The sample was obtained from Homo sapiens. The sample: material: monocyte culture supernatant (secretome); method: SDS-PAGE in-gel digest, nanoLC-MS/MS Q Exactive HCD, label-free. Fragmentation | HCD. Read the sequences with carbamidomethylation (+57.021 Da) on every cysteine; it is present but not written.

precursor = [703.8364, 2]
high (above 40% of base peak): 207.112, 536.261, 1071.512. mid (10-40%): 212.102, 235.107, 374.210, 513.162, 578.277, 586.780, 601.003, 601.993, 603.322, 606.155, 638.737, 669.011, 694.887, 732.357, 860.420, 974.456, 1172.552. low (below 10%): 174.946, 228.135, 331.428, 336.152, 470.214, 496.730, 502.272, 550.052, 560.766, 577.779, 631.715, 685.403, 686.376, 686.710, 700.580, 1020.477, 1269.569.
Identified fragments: 374.210 (y3 +AQR) | 502.272 (y4 +Q) | 603.322 (y5 +T) | 732.357 (y6 +E) | 860.420 (y7 +Q) | 974.456 (y8 +N) | 1071.512 (y9 +P) | 536.261 (y9++) | 1172.552 (y10 +T) | 586.780 (y10++) | 235.107 (b2 +SF) | 336.152 (b3 +T) | 577.779 (y10-H2O++) | 578.277 (y10-NH3++) | 207.112 (a2) | 212.102 (int. PN)
Sequence: SFTPNQETQAQR - confident, 99%
Formula: C58H91N19O22
Monoisotopic mass: 1405.6586 Da
Bond coverage: 8 of 11
Protein: Myeloid cell nuclear differentiation antigen (MNDA, P41218)
Stretches of unproven order: S1-F2, A10-R12